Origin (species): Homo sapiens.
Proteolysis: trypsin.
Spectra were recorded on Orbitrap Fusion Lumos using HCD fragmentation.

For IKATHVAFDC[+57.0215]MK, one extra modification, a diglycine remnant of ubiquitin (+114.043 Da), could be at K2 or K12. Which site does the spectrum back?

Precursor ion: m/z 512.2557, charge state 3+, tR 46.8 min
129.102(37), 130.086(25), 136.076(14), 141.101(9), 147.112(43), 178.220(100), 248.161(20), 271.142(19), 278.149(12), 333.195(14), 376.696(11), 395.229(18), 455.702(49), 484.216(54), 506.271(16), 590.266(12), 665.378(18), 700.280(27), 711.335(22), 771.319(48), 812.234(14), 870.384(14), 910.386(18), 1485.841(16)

The residue carrying it is K2: IK[+114.0429]ATHVAFDC[+57.0215]MK. K2 accounts for y1 at 147.112, y5 at 700.280 and y6 at 771.319, which K12 cannot do.

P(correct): 99%
Peak labels: {"y1": 147.112, "y2": 278.149, "y5": 700.280, "y6": 771.319, "y7": 870.384, "y10(2+)": 590.266, "y11(2+)": 711.335, "b5": 665.378, "b5(2+)": 333.195, "y1-18": 129.102, "y1-17": 130.086}